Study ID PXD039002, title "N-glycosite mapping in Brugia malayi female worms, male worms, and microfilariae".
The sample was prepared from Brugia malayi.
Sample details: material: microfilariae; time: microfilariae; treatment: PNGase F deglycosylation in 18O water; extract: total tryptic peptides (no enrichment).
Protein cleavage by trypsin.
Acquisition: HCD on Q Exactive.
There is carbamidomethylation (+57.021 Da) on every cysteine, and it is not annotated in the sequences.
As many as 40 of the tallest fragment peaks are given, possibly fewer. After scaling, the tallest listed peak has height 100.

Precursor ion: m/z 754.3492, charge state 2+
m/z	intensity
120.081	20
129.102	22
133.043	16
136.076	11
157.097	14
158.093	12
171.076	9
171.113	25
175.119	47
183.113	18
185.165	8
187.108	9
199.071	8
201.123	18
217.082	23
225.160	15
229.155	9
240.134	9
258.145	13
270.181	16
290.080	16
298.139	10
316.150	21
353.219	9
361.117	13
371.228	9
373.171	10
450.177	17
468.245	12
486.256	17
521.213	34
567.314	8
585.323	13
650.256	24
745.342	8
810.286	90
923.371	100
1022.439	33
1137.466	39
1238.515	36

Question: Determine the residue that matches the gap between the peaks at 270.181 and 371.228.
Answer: For a gap of 101.047, the match is threonine (T), with residue mass 101.048.

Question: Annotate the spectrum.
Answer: 175.12 y1 +R; 450.18 y3 +CD; 521.21 y4 +A; 650.26 y5 +E; 810.29 y6 +C; 923.37 y7 +L; 1022.44 y8 +V; 1137.47 y9 +D; 1238.52 y10 +T; 171.11 b2 +LG; 270.18 b3 +V; 371.23 b4 +T; 486.26 b5 +D; 585.32 b6 +V; 158.09 y1-NH3; 353.22 b4-H2O; 468.25 b5-H2O; 567.31 b6-H2O; 745.34 precursor-H2O++; 129.10 internal-GV-CO; 157.10 internal-GV; 183.11 internal-VT-H2O; 199.07 internal-TD-H2O; 201.12 internal-VT; 217.08 internal-TD; 240.13 internal-GVT-H2O; 258.15 internal-GVT; 290.08 internal-CE; 298.14 internal-VTD-H2O; 316.15 internal-VTD; 361.12 internal-CEA; 373.17 internal-GVTD; 133.04 immonium C(cam)

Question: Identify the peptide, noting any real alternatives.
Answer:
#1 LGVTDVLCEACDR, probability 0.99

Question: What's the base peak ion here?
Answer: For m/z 923.371, the assignment is y7: the last 7 residues (LCEACDR), charge 1+.

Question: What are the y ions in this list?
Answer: y1, y3, y4, y5, y6, y7, y8, y9 and y10.

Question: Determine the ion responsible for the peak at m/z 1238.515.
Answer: mz=1238.515; ion=y10; description=the last 10 residues (TDVLCEACDR), charge 1+